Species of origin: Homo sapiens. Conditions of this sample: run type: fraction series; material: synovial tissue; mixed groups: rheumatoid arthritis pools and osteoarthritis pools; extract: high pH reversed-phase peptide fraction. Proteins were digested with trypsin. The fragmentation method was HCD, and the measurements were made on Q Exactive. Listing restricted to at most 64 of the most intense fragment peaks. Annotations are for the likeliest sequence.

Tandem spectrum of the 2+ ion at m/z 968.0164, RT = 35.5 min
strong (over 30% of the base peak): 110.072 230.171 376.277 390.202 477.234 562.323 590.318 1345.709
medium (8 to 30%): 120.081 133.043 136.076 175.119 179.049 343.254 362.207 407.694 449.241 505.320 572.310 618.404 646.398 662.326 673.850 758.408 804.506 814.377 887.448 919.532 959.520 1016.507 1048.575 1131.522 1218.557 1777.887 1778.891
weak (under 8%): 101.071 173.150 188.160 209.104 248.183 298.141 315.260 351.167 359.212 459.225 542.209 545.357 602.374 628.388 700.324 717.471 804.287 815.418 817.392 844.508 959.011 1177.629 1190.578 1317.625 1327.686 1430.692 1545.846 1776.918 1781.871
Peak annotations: 133.043 is Imm-C(cam) | 230.171 is cleaved tag | 298.141 is int(PAE) | 362.207 is a(1) | 376.277 is y(1) | 390.202 is b(1) | 449.241 is a(2) | 459.225 is b(2)-H2O | 477.234 is b(2) | 505.320 is y(2) | 542.209 is int(PAEED) | 562.323 is a(3) | 572.310 is b(3)-H2O | 590.318 is b(3) | 618.404 is y(3) | 717.471 is y(4) | 758.408 is b(5) | 804.506 is y(5) | 887.448 is b(6) | 919.532 is y(6) | 959.011 is prec-H2O++ | 959.520 is prec-H2O++ iso1 | 1048.575 is y(7) | 1131.522 is b(8) | 1177.629 is y(8) | 1218.557 is b(9) | 1317.625 is b(10) | 1327.686 is y(10)-H2O | 1345.709 is y(10)
Interpretation: [TMT6plex]-C[Carbamidomethyl]SLPAEEDSVLEK[TMT6plex] - 99%
Chemical formula: C77[13C]8H141N17[15N]2O29S
Monoisotopic mass: 1934.0072 Da
Precursor mass error: +5.7 ppm
Share of listed intensity explained: 65%
Cleavages seen: 11 of 12
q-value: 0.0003
Protein match: Microtubule-associated protein 4 (MAP4, P27816)
Organism: Homo sapiens